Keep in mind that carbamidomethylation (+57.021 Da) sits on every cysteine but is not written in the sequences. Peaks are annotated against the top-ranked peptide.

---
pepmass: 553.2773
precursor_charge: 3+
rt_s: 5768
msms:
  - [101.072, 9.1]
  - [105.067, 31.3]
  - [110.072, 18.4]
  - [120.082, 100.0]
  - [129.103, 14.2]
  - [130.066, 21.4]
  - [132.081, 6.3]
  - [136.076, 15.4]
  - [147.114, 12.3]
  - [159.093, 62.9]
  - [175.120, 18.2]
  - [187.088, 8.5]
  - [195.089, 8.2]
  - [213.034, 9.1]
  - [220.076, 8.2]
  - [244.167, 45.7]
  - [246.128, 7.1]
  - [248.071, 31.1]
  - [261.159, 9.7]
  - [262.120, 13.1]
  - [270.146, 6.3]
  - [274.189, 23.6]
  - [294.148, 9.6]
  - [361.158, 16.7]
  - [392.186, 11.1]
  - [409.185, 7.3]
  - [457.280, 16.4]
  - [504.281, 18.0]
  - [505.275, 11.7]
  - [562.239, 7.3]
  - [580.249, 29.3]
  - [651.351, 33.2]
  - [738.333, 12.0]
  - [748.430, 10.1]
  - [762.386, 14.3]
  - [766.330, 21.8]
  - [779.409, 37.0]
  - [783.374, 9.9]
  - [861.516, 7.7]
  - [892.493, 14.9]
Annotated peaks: 120.082 immonium F | 159.093 immonium W | 779.409 y(6) | 651.351 y(5) | 580.249 b(6) | 274.189 y(2) | 766.330 b(7) | 110.072 immonium H | 175.120 y(1) | 504.281 y(4) | 892.493 y(7) | 762.386 y(6)-NH3 | 262.120 b(5)(2+) | 738.333 a(7) | 101.072 immonium Q | 195.089 b(2) | 562.239 b(6)-H2O | 409.185 b(4)
Best hit: HGVDNGWIQFTEVR
Certainty: secure
Modifications: none; Calculated monoisotopic mass: 1656.8009 Da; Precursor mass error: +5.6 ppm; Explained intensity: 58%; Bonds covered: 10 of 13; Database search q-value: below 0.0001; Protein: Acyl-coenzyme A oxidase (PXP2, Q5AJD6); Protein positions: 273-286; Organism: Candida albicans; Order taken from the database: H1-G2, V3-D4, T11-E12

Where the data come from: The sample analysed here came from Candida albicans. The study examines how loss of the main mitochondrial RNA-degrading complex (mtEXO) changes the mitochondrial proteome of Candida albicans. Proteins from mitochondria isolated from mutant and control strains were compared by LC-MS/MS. Sample conditions: material: isolated mitochondria; extract: FASP trypsin digest. Proteins were digested with trypsin. Tandem mass spectra were obtained on LTQ Orbitrap Elite by means of HCD fragmentation.